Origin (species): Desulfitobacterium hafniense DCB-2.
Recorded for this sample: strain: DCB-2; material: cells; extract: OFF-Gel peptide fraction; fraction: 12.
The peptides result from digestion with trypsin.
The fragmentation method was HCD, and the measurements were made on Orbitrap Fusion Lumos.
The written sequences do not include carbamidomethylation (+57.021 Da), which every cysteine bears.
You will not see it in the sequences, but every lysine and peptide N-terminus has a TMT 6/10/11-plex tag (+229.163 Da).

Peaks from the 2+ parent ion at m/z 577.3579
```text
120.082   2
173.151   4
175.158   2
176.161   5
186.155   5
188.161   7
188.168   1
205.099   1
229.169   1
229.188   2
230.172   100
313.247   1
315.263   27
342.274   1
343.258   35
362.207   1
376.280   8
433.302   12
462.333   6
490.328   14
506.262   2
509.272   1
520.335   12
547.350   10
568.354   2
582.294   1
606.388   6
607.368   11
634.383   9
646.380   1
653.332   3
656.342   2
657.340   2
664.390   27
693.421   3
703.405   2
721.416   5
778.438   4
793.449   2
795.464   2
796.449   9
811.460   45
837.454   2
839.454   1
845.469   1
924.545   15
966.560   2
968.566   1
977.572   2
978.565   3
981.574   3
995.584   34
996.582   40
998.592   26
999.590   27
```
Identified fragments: y1 +K 376.280, y2 +G 433.302, y3 +S 520.335, y4 +S 607.368, y5 +G 664.390, y6 +F 811.460, b1 +L 343.258, b2 +F 490.328, b3 +G 547.350, b4 +S 634.383, b5 +S 721.416, b6 +G 778.438, y5-18 646.380, y6-18 793.449, b5-18 703.405, a1 315.263, a2 462.333, a4 606.388, a5 693.421, precursor-18^2+ 568.354, int FG 205.099, immonium F 120.082, whole tag 230.172
Putative IDs:
1. LFGSSGK [99%]
Mods: only the fixed ones | Elemental formula: C47[13C]8H90N10[15N]2O14 | Precursor mass error: +9.0 ppm | Share of listed intensity explained: 62% | Source protein: Fructose-1,6-bisphosphate aldolase, class II (Dhaf_4839, B8FZ82) | Residues: 277-283 | Protein's organism: Desulfitobacterium hafniense | Neutral mass: 1152.701 Da | Order not shown by the fragments: none